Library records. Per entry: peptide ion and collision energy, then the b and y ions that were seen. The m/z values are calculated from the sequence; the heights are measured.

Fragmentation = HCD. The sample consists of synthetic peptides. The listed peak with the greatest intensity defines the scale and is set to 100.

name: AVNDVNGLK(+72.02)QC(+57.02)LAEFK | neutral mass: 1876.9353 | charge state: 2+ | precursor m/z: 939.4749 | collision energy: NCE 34
1265.66	100.0 <y10>
400.18	78.5 <b4>
171.11	46.1 <b2>
1095.55	42.8 <y8>
294.18	41.4 <y2>
494.26	40.2 <y4>
147.11	33.3 <y1>
607.34	26.6 <y5>
285.16	23.3 <b3>
423.22	17.7 <y3>
499.25	8.1 <b5>

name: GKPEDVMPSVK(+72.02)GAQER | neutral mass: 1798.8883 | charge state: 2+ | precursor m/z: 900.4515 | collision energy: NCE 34
1043.55	100.0 <y9>
1174.59	32.3 <y10>
1388.68	13.8 <y12>
1273.66	11.3 <y11>
1517.73	8.0 <y13>
760.39	7.6 <y6>
1614.78	7.4 <y14>
946.50	7.3 <y8>
175.12	7.1 <y1>
560.28	5.0 <y5>
757.35	4.9 <b7>
807.89	4.6 <y14(2+)>
522.28	4.3 <y9(2+)>
626.31	3.3 <b6>
186.12	3.1 <b2>

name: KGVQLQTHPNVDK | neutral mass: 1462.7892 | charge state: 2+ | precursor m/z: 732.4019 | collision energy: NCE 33
572.30	100.0 <y5>
892.50	80.0 <b8>
659.35	50.3 <b12(2+)>
552.30	36.5 <b10(2+)>
1051.55	30.2 <y9>
262.14	26.1 <y2>
601.84	25.9 <b11(2+)>
668.35	24.9 <y12(2+)>
1335.70	18.2 <y12>
938.47	17.7 <y8>
810.41	15.6 <y7>
361.21	15.5 <y3>
709.36	14.9 <y6>
1202.66	14.0 <b11>
147.11	13.7 <y1>
285.19	12.8 <b3>
1179.61	12.6 <y10>
475.25	8.8 <y4>
526.33	8.7 <b5>
1103.60	8.0 <b10>
186.12	7.6 <b2>
654.39	7.6 <b6>
755.44	6.8 <b7>

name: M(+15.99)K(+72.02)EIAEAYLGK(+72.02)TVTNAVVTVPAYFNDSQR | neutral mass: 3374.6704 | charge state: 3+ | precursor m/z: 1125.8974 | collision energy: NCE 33
1097.50	100.0 <y9>
1297.62	21.5 <y11>
1396.69	17.6 <y12>
1196.57	10.8 <y10>
390.21	9.2 <y3>
1495.73	6.4 <b12>
1495.75	6.4 <y13>
766.35	5.7 <y6>
929.41	4.7 <y7>
549.25	4.4 <y9(2+)>
175.12	3.7 <y1>
1091.56	3.3 <y19(2+)>
1000.45	3.3 <y8>
619.28	2.5 <y5>
1566.79	1.9 <y14>
1781.88	1.9 <y16>
1680.83	1.7 <y15>
505.24	1.5 <y4>
1293.66	1.3 <y23(2+)>
303.18	0.9 <y2>
598.79	0.6 <y10(2+)>
348.16	0.5 <b2>
477.20	0.4 <b3>
1137.55	0.4 <b9>

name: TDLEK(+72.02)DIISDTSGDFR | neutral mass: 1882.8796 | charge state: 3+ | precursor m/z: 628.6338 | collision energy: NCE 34
322.19	100.0 <y2>
884.37	98.7 <y8>
682.32	48.6 <y6>
581.27	41.3 <y5>
774.35	41.3 <b6>
997.46	37.5 <y9>
175.12	36.6 <y1>
330.17	29.1 <b3>
797.34	27.6 <y7>
494.24	21.8 <y4>
659.32	21.6 <b5>
217.08	20.8 <b2>
887.44	18.6 <b7>
459.21	14.5 <b4>
437.21	5.4 <y3>
387.68	4.3 <b6(2+)>